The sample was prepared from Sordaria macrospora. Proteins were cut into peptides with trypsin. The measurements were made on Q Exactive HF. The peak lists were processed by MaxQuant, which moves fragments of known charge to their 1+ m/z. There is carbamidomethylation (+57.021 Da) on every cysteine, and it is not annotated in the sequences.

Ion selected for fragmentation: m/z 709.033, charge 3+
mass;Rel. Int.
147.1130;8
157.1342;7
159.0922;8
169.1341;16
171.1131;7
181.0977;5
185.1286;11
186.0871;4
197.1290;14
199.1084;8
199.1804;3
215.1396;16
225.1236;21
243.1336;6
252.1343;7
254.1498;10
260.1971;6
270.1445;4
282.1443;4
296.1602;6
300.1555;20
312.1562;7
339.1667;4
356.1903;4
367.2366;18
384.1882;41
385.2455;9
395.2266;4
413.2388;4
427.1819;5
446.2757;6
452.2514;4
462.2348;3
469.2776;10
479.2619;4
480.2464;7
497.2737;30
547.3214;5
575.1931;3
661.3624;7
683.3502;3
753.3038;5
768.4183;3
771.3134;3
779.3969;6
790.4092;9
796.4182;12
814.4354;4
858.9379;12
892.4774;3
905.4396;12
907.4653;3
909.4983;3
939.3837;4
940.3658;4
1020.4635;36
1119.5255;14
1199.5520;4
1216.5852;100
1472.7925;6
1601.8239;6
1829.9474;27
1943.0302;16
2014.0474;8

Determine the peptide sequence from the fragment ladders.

The precursor, m/z 709.033 with charge state 3+, has neutral mass 2124.077 Da.

y ladder, starting at 19.018 for water plus a proton, read from the C-terminus:
y1 147.1130: +128.0952 = K
y2 260.1971: +113.0841 = L/I
y3 446.2757: +186.0786 = W
y4 547.3214: +101.0457 = T
y5 661.3624: +114.0410 = N
y6 790.4092: +129.0468 = E
y7 905.4396: +115.0304 = D
y8 1020.4635: +115.0239 = D
y9 1119.5255: +99.0620 = V
y10 1216.5852: +97.0597 = P
Last y ion to MH+: 908.50 = unidentified residues

The b ions, taken from the N-terminus, build up from a proton (1.007):
b2 243.1336: +242.1263 = possibly E + L/I, or K + N
b3 300.1555: +57.0219 = G
b4 413.2388: +113.0833 = L/I
b? 796.4182: +383.1794 = unidentified residues
b? 909.4983: +113.0801 = L/I

Result: (242.1263 Da)GL(383.1794 Da)LPVDDENTWLK, incomplete where a mass is shown. L is written for L/I.

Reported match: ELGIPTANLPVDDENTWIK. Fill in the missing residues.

EL weighs 242.127, for the gap of 242.1263.
PTAN weighs 383.180, for the gap of 383.1794.
The peptide's calculated mass is 2124.074 Da.

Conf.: confident, 99%
Matched peaks: y1 = 147.1130, Imm-W = 159.0922, internal PV-CO = 169.1341, internal LG = 171.1131, internal PT-H2O = 181.0977, internal AN = 186.0871, internal PV = 197.1290, internal PT = 199.1084, a2 = 215.1396, b2-H2O = 225.1236, b2 = 243.1336, internal PTA-H2O = 252.1343, y2 = 260.1971, internal PTA = 270.1445, b3-H2O = 282.1443, b3 = 300.1555, internal PVD = 312.1562, internal PTAN = 384.1882, a4 = 385.2455, b4-H2O = 395.2266, b4 = 413.2388, internal PVDD = 427.1819, y3 = 446.2757, internal PTANL = 497.2737, y4 = 547.3214, y5 = 661.3624, b8-NH3 = 779.3969, y6 = 790.4092, b8 = 796.4182, b9-NH3 = 892.4774, y7 = 905.4396, b9 = 909.4983, y8 = 1020.4635, y9 = 1119.5255, y10-NH3 = 1199.5520, y10 = 1216.5852